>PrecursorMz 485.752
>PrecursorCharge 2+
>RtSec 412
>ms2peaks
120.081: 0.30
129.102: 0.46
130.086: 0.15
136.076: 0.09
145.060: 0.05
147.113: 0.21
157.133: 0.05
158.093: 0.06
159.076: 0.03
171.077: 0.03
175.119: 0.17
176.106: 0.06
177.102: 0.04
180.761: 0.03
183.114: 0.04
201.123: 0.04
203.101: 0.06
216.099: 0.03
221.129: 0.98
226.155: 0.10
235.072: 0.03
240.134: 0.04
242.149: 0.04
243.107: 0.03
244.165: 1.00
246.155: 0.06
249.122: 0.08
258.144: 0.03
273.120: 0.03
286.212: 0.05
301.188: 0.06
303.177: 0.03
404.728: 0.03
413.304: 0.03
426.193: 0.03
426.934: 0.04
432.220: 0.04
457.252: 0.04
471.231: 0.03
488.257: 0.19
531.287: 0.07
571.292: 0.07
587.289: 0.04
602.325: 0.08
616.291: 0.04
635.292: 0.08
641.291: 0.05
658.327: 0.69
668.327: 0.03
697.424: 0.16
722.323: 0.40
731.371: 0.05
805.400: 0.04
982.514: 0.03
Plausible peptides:
#1 [-17.0265]-QKEAVEQR (90%)
Chemical formula: C40H67N13O15 | Theoretical neutral mass: 969.4880 Da | Explained intensity: 8% | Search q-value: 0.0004 | Neutral mass: 969.489 Da | Order taken from the database: Q1-K2
Marked peaks: 158.093 = y1-NH3, 175.119 = y1, 240.134 = b2, 303.177 = y2, 432.220 = y3, 531.287 = y4, 602.325 = y5, 668.327 = b6, 731.371 = y6

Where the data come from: The sample derives from Arabidopsis thaliana. Proteins were proteolysed with trypsin. The instrument was Orbitrap Exploris 480, and the fragmentation method was HCD.